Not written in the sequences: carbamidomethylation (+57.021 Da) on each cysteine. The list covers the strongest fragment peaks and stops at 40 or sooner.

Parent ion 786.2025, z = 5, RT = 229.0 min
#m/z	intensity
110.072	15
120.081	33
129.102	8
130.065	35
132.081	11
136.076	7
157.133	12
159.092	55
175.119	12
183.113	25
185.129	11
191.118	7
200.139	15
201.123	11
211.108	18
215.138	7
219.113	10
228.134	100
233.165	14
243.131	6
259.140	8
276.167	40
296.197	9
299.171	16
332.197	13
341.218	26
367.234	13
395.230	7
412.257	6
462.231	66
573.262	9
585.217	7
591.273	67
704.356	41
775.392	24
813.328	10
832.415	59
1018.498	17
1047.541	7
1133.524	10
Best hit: LNLAFIANLFNRYPALHKPEN[+0.9840]QDIDWGALEGETR, unlikely; else LNLAFIAN[+0.9840]LFNRYPALHKPENQDIDWGALEGETR, unlikely; else LNLAFIANLFN[+0.9840]RYPALHKPENQDIDWGALEGETR, unlikely; else LNLAFIANLFNRYPALHKPENQ[+0.9840]DIDWGALEGETR, unlikely
Organism: Homo sapiens; Neutral mass: 3925.976 Da
Ion assignments (top candidate):
175.119  y1
276.167  y2
462.231  y4
591.273  y5
704.356  y6
775.392  y7
832.415  y8
1018.498  y9
1133.524  y10
228.134  b2
341.218  b3
412.257  b4
259.140  y2-17
573.262  y5-18
211.108  b2-17
395.230  b4-17
200.139  a2
157.133  internal-LA-28
185.129  internal-LA
191.118  internal-AF-28
219.113  internal-AF
299.171  internal-NLA
332.197  internal-LAF
585.217  internal-PEN[+0.9840]QD
110.072  H immonium
120.081  F immonium
136.076  Y immonium
159.092  W immonium

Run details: This one is from Homo sapiens. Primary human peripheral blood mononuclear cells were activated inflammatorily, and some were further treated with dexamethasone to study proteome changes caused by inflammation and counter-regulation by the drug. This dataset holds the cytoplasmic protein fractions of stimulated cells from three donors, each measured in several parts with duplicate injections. Recorded for this sample: material: peripheral blood mononuclear cells; treatment: inflammatory stimulation; extract: cytoplasmic protein fraction; method: Q Exactive, shotgun LC-MS/MS. Protease for the digest: trypsin. These are HCD spectra.